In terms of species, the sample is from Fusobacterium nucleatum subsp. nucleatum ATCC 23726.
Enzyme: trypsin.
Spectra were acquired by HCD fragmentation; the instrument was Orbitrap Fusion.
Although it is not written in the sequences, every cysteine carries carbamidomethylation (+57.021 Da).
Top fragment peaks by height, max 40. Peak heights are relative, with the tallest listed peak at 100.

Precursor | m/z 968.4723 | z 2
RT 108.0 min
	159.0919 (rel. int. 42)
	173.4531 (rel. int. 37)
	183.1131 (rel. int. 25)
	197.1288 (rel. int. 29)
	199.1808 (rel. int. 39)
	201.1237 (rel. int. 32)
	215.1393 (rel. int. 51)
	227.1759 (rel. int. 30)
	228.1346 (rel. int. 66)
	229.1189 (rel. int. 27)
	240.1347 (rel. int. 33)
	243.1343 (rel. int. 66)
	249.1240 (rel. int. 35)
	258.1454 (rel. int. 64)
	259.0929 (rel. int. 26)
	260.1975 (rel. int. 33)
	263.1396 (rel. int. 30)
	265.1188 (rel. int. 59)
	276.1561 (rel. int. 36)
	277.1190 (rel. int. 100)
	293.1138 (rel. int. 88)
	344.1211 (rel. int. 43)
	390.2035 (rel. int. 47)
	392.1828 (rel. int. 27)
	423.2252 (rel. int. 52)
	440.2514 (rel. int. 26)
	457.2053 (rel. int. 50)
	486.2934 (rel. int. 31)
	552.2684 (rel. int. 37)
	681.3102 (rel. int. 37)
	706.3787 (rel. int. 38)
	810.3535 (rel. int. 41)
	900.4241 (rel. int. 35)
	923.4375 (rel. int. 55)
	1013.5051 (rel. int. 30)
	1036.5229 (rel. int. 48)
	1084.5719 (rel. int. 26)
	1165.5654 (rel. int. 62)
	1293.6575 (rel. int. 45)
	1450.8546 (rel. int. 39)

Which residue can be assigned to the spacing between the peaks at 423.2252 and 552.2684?
Taking the difference yields 129.0432, in agreement with glutamate (E), residue mass 129.0426.

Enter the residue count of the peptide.
15 amino acid residues.

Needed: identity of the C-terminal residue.
Lysine, symbol K.

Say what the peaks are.
276.1561 y(2) +EK | 423.2252 y(3) +F | 552.2684 y(4) +E | 681.3102 y(5) +E | 810.3535 y(6) +E | 923.4375 y(7) +L | 1036.5229 y(8) +I | 1165.5654 y(9) +E | 1293.6575 y(10) +K | 228.1346 b(2) +IN | 457.2053 b(4) +ND | 900.4241 b(7) +WKE | 1013.5051 b(8) +I | 258.1454 y(2)-H2O | 199.1808 internal-IL-CO | 215.1393 internal-EI-CO | 227.1759 internal-IL | 243.1343 internal-EI | 249.1240 internal-EF-CO | 259.0929 internal-EE | 277.1190 internal-EF | 344.1211 internal-NND | 159.0919 imm. W

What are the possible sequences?
INNDWKEILEEEFEK [99%]